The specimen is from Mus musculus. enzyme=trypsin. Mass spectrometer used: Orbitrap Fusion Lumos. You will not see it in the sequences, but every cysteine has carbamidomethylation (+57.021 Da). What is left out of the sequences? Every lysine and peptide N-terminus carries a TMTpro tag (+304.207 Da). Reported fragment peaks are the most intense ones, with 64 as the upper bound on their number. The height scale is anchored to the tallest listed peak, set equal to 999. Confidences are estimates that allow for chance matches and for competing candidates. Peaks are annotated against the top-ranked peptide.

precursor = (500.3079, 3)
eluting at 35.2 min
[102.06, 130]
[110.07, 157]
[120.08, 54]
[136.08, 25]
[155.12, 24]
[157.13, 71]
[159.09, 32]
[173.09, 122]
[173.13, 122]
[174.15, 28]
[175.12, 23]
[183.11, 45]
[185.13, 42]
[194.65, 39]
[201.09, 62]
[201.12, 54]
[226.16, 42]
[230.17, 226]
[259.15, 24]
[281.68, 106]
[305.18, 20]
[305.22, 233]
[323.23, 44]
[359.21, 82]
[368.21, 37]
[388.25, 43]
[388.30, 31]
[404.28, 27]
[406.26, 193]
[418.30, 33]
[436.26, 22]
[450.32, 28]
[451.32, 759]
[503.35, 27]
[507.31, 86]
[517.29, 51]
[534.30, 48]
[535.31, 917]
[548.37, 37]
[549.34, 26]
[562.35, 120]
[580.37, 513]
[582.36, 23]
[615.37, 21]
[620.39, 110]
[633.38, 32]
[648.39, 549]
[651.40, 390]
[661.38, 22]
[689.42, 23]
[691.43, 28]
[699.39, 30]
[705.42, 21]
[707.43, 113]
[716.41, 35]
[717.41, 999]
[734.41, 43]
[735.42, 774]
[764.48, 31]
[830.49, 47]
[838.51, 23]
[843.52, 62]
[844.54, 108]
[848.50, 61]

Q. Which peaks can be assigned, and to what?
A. y1 +K = 451.32, y1²⁺ = 226.16, y2 +E = 580.37, y3 +A = 651.40, y4 +L = 764.48, b1 +T = 406.26, b2 +E = 535.31, b3 +L = 648.39, b4 +S = 735.42, b5 +L = 848.50, y2-H2O = 562.35, y2-H2O²⁺ = 281.68, b2-H2O = 517.29, b4-H2O = 717.41, b5-H2O = 830.49, a2 = 507.31, a3 = 620.39, a4 = 707.43, LA-CO internal = 157.13, AE-CO internal = 173.09, LS-CO internal = 173.13, LS-H2O internal = 183.11, LA internal = 185.13, AE internal = 201.09, LS internal = 201.12, imm(E) = 102.06, intact tag = 305.22

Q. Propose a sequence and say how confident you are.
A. TELSLAEK
Chance of being right: 99%

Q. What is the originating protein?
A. Protein S100-A5 (S100a5, P63084), residues 40 to 47.